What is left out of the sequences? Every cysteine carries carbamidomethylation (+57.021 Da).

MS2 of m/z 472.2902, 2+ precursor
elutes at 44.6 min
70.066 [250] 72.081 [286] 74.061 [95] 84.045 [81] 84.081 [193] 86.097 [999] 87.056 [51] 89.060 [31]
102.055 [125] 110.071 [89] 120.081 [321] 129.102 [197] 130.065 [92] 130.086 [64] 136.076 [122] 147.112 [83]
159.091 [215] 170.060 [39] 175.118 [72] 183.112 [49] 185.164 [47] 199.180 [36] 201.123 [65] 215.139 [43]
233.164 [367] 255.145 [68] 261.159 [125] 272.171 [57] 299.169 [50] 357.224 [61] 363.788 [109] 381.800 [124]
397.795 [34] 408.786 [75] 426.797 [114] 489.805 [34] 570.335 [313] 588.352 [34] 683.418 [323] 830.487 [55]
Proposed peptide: LFIGQIPR (prob. 0.99)
Elemental formula: C45H74N12O10
Precursor error: +0.8 ppm
Bond coverage: 5 of 7
Organism: Homo sapiens
Precursor neutral mass: 942.566 Da
Residues the ladder does not order: G4-I6
Labelled peaks: 86.097 immonium L/I, 233.164 a2, 683.418 y6, 120.081 immonium F, 570.335 y5, 70.066 immonium P, 261.159 b2, 84.045 immonium Q-NH3, 175.118 y1, 255.145 y2-NH3, 272.171 y2, 830.487 y7, 299.169 IGQ internal

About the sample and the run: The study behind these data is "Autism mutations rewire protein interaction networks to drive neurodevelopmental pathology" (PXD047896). The sample originates from Homo sapiens. Conditions of this sample: method: Orbitrap Fusion Lumos, label-free. Protein cleavage by trypsin. Precursor fragmentation: HCD.